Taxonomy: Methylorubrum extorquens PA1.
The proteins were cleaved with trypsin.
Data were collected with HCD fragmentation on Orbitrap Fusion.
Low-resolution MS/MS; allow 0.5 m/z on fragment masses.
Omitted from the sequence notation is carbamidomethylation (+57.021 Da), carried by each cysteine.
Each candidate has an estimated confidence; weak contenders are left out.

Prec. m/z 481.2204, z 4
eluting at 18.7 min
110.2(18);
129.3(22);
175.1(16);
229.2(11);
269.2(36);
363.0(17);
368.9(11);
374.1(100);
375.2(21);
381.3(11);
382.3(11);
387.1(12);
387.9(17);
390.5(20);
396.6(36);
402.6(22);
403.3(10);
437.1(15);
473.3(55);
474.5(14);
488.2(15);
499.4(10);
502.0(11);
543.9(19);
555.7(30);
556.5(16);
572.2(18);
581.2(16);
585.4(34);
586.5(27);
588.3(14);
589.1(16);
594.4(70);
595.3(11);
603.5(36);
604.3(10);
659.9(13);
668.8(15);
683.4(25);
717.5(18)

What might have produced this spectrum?
MHACGHDGHTTMLVGAAR (confidence 99%)

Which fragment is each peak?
[(374.1, "y4+"), (594.4, "b11-H2O++"), (473.3, "y5+"), (269.2, "b2+"), (603.5, "b11++"), (683.4, "y13++"), (375.2, "y4+ isotope"), (543.9, "b10-H2O++"), (717.5, "y7+"), (110.2, "imm(H)"), (175.1, "y1+"), (668.8, "b12++"), (659.9, "b12-H2O++"), (229.2, "y2-NH3+")]

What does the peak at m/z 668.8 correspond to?
Ion: b12++. m/z: 668.8. Corresponds to the first 12 residues (MHACGHDGHTTM), charge 2+.

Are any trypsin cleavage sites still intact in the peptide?
It has none.

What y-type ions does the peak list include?
y1, y4, y5, y7 and y13.